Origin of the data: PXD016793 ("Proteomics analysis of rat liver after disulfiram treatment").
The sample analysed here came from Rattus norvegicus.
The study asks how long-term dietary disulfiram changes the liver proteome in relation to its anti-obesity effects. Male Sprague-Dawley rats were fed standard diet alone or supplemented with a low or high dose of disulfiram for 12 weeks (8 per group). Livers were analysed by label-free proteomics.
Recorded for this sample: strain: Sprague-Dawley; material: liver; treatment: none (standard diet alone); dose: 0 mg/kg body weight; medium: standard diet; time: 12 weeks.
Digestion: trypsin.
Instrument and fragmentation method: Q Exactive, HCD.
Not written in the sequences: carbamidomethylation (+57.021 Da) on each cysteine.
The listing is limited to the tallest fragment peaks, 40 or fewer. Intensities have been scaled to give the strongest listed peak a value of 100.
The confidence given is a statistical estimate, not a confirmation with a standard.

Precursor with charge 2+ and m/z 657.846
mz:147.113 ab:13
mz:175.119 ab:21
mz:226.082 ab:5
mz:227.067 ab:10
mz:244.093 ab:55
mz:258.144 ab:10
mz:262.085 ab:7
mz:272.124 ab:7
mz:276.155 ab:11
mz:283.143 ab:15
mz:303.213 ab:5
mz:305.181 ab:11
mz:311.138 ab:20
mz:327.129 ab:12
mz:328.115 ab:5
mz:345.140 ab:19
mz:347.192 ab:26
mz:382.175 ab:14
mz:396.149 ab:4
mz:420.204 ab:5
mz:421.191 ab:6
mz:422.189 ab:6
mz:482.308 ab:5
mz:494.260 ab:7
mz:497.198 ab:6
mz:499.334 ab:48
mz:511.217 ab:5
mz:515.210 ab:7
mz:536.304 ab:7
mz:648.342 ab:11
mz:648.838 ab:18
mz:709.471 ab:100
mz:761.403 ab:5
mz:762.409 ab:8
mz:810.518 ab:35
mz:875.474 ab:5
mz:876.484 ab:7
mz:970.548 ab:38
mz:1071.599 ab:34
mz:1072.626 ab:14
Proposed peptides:
1. DQTCTPIPVKR - 0.99
PTMs: only the fixed ones | Bond coverage: 7 of 10 | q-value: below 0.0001 | Observed mass: 1313.677 Da
Peak identities:
* 175.12 = y1
* 226.08 = b2-H2O
* 227.07 = b2-NH3
* 244.09 = b2
* 262.09 = internal TC
* 303.21 = y2
* 327.13 = b3-H2O
* 328.12 = b3-NH3
* 345.14 = b3
* 482.31 = y4-NH3
* 499.33 = y4
* 536.30 = y9++
* 648.84 = p-H2O++
* 709.47 = y6
* 810.52 = y7
* 970.55 = y8
* 1071.60 = y9